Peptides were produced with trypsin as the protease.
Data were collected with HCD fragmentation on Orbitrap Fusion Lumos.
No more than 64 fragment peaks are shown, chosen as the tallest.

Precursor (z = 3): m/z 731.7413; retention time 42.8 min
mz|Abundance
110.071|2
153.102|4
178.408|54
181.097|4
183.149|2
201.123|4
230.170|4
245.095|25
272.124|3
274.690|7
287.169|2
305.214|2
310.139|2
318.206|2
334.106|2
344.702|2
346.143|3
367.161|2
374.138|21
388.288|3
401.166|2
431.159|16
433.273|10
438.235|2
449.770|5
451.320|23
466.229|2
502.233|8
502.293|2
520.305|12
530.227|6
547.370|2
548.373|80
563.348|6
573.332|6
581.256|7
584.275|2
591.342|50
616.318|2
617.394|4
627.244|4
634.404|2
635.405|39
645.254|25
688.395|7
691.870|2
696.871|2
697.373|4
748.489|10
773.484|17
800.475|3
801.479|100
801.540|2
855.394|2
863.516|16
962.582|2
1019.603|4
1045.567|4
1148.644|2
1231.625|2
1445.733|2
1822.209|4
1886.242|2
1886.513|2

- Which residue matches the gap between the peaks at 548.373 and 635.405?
  The gap equals 87.032 and corresponds to serine (S), which has a residue mass of 87.032.

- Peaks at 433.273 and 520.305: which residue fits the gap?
  Gap of 87.032 observed, consistent with residue mass 87.032 for serine (S).

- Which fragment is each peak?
  451.320 (y1), 548.373 (y2), 274.690 (y2²⁺), 635.405 (y3), 318.206 (y3²⁺), 748.489 (y4), 863.516 (y5), 962.582 (y6), 1019.603 (y7), 1148.644 (y8), 696.871 (y10²⁺), 433.273 (b1), 520.305 (b2), 591.342 (b3), 688.395 (b4), 801.479 (b5), 1045.567 (b7), 1231.625 (b9), 1445.733 (b11), 617.394 (y3-H2O), 502.293 (b2-H2O), 573.332 (b3-H2O), 563.348 (a3), 773.484 (a5), 201.123 (internal IS), 245.095 (internal PM(ox)), 272.124 (internal GVD), 334.106 (internal M(ox)EG), 374.138 (internal PM(ox)E), 401.166 (internal EGVD), 431.159 (internal PM(ox)EG), 530.227 (internal PM(ox)EGV), 584.275 (internal PLPM(ox)E), 645.254 (internal PM(ox)EGVD), 305.214 (intact tag), 697.373 (y10²⁺+i)

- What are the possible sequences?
  (tmtpro)-QSAPLPM(ox)EGVDISPK(tmtpro) (prob. 99%)

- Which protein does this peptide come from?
  Peptidyl-prolyl cis-trans isomerase FKBP4 (FKBP4, Q02790), residues 14 to 28.

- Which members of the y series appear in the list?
  y1, y2, y3, y4, y5, y6, y7, y8 and y10.